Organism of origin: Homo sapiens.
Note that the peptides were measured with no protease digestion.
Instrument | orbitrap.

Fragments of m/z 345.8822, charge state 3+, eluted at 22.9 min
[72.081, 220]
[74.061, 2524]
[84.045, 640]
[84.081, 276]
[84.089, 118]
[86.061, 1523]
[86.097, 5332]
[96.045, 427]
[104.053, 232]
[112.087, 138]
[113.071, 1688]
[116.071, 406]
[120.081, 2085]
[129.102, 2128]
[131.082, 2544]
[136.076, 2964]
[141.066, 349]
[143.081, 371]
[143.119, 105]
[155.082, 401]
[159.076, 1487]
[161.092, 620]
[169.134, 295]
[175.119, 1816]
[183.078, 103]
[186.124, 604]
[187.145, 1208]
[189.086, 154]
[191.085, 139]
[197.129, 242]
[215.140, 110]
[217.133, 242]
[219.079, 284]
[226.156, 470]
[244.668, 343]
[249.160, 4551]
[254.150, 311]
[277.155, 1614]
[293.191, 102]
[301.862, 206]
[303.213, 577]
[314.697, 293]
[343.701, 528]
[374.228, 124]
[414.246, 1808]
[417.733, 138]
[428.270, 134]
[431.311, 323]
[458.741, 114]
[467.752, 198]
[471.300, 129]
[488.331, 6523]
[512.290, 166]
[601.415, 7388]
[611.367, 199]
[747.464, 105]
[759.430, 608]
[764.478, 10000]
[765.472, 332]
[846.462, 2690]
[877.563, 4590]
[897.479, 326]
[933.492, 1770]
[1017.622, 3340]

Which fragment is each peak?
74.061 (imm(T)), 84.081 (imm(K-NH3)), 86.097 (imm(L/I)), 112.087 (imm(R-NH3)), 131.082 (a2), 136.076 (imm(Y)), 141.066 (b2-H2O), 159.076 (b2), 175.119 (y1), 186.124 (GK internal), 187.145 (TI-CO internal), 197.129 (TI-H2O internal), 215.140 (TI internal), 244.668 (y4^2), 249.160 (IY-CO internal), 254.150 (b3-H2O), 277.155 (IY internal), 293.191 (y7^3), 303.213 (y2), 374.228 (y6-NH3^2), 431.311 (y3), 471.300 (y4-NH3), 488.331 (y4), 601.415 (y5), 764.478 (y6), 877.563 (y7)

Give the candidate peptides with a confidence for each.
GTIYIGKKR (99%)